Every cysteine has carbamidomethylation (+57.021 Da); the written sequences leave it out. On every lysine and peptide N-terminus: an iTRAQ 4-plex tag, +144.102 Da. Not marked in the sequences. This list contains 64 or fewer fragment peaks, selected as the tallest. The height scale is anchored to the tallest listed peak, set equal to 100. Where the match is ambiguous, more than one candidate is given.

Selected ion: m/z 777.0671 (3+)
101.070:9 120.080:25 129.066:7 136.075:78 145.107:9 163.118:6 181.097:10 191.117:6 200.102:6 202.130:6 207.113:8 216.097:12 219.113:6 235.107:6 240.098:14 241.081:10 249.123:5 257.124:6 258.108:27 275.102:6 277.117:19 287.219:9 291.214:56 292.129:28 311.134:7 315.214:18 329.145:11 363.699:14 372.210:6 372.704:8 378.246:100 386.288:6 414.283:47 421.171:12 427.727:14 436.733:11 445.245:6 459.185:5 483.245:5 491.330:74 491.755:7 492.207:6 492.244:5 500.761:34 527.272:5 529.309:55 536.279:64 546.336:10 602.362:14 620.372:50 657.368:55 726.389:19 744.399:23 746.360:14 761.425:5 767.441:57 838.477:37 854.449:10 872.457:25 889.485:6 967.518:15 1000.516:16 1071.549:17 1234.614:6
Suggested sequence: GIVDQSQQAYQEAFEISK
Probability: 99%
Modifications: only the fixed ones
Precursor mass error: -2.0 ppm
Matched intensity: 80%
Bond coverage: 17 of 17
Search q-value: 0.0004
Protein: 14-3-3 protein zeta/delta (YWHAZ, P63104)
Residues whose order the peaks leave open: none
Fragment annotation:
immonium Q: 101.070
immonium F: 120.080
immonium Y: 136.075
whole tag: 145.107
int(AF-28): 191.117
int(QA): 200.102
b1: 202.130
int(AY-28): 207.113
int(QS): 216.097
int(AF): 219.113
int(AY): 235.107
int(QE-18): 240.098
int(FE-28): 249.123
int(QQ): 257.124
int(QE): 258.108
int(FE): 277.117
a2: 287.219
y1: 291.214
int(YQ): 292.129
int(QEA-18): 311.134
b2: 315.214
int(QEA): 329.145
y2: 378.246
a3: 386.288
b3: 414.283
int(YQE): 421.171
int(DQSQ): 459.185
y3: 491.330
int(AYQE): 492.207
b4: 529.309
y4-18: 602.362
y4: 620.372
b5: 657.368
b6-18: 726.389
b6: 744.399
y5: 767.441
y6: 838.477
b7-18: 854.449
b7: 872.457
y7: 967.518
b8: 1000.516
b9: 1071.549
b10: 1234.614

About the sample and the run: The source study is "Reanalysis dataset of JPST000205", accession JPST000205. Sample from Homo sapiens. The sample was digested using trypsin. Mass spectrometer: LTQ Orbitrap Velos.